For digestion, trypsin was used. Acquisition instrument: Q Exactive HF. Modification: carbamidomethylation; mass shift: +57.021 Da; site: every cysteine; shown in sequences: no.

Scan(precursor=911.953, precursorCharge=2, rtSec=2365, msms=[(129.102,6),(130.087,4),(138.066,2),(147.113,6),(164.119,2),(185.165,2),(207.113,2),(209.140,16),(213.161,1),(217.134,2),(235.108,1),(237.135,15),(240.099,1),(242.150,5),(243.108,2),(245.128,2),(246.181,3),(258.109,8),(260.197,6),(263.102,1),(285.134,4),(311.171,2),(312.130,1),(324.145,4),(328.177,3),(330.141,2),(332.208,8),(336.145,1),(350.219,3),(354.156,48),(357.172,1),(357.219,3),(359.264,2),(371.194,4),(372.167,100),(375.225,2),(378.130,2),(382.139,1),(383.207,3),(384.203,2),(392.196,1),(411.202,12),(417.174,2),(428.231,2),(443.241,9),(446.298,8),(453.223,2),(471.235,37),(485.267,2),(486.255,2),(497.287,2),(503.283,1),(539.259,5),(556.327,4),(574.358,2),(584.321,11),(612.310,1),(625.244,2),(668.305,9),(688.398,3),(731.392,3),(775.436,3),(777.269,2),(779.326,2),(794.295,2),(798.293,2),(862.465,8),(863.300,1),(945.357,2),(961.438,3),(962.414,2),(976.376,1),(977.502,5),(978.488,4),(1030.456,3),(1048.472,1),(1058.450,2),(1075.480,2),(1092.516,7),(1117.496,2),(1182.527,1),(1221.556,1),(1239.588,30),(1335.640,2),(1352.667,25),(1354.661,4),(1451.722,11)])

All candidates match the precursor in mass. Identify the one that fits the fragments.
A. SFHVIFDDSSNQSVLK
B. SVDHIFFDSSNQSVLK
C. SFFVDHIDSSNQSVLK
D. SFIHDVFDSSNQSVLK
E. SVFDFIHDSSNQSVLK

The answer is A.

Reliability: very high
Peak labels:
129.10,y(1)-H2O
130.09,y(1)-NH3
147.11,y(1)
185.17,int. VI-CO
207.11,a(2)
209.14,int. HV-CO
213.16,int. VI
235.11,b(2)
237.14,int. HV
243.11,int. NQ
260.20,y(2)
263.10,int. FD
285.13,int. FH
312.13,int. SNQ-H2O
330.14,int. SNQ
350.22,int. HVI
354.16,b(3)-H2O
359.26,y(3)
372.17,b(3)
378.13,int. FDD
384.20,int. FHV
417.17,int. SSNQ
443.24,a(4)
446.30,y(4)
453.22,b(4)-H2O
471.24,b(4)
497.29,int. FHVI
556.33,a(5)
574.36,y(5)
584.32,b(5)
688.40,y(6)
731.39,b(6)
775.44,y(7)
862.47,y(8)
961.44,b(8)
977.50,y(9)
1030.46,b(9)-H2O
1048.47,b(9)
1075.48,y(10)-NH3
1092.52,y(10)
1117.50,b(10)-H2O
1239.59,y(11)
1335.64,y(12)-NH3
1352.67,y(12)
1451.72,y(13)